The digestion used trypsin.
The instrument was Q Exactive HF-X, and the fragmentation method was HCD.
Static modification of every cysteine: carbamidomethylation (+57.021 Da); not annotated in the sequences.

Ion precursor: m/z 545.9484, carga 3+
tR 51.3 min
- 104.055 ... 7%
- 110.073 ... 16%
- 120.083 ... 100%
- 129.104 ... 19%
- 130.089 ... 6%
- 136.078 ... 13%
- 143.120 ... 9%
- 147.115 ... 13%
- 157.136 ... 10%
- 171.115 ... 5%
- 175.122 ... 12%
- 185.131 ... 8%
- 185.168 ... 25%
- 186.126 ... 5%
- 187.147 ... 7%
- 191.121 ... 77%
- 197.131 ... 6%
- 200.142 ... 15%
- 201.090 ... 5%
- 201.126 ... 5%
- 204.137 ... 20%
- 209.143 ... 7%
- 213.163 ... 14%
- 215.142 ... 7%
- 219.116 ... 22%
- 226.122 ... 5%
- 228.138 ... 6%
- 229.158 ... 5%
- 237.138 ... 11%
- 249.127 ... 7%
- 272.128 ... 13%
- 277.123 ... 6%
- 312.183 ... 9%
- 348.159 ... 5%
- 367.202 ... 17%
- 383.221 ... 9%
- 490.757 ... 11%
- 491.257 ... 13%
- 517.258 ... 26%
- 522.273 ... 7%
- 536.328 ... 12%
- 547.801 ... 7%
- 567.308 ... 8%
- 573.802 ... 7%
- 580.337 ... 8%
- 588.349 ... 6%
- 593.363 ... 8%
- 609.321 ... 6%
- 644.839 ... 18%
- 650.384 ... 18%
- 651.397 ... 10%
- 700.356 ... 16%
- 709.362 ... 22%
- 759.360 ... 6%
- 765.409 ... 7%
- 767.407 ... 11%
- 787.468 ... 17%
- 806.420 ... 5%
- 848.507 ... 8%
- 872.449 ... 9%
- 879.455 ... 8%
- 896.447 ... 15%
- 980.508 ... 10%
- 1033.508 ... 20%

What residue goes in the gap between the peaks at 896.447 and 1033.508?
Observed difference: 137.061. Matching residue: histidine (H). Residue mass: 137.059.

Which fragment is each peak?
147.115 [y1 +K], 204.137 [y2 +G], 367.202 [y3 +Y], 767.407 [y7], 896.447 [y8 +E], 1033.508 [y9 +H], 517.258 [y9 2+], 573.802 [y10 2+ +I], 609.321 [y11 2+ +A], 644.839 [y12 2+ +A], 709.362 [y13 2+ +E], 219.116 [b2 +AF], 348.159 [b3 +E], 129.104 [y1-H2O], 130.089 [y1-NH3], 186.126 [y2-H2O], 700.356 [y13-H2O 2+], 191.121 [a2], 157.136 [internal AI-CO], 185.131 [internal AI], 201.090 [internal EA], 201.126 [internal SI], 249.127 [internal FE-CO], 272.128 [internal EAA], 277.123 [internal FE], 110.073 [immonium H], 120.083 [immonium F], 136.078 [immonium Y]

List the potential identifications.
* AFEAAIHEAESIYGK, probability 0.99

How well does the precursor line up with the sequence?
The deviation from the calculated m/z of 545.9386 is +17.9 ppm.

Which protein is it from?
Oxidoreductase (BTBSAS_20087, A0A2X0S1G7, Brochothrix thermosphacta), residues 59 to 73; number of other genes with the same peptide: 1.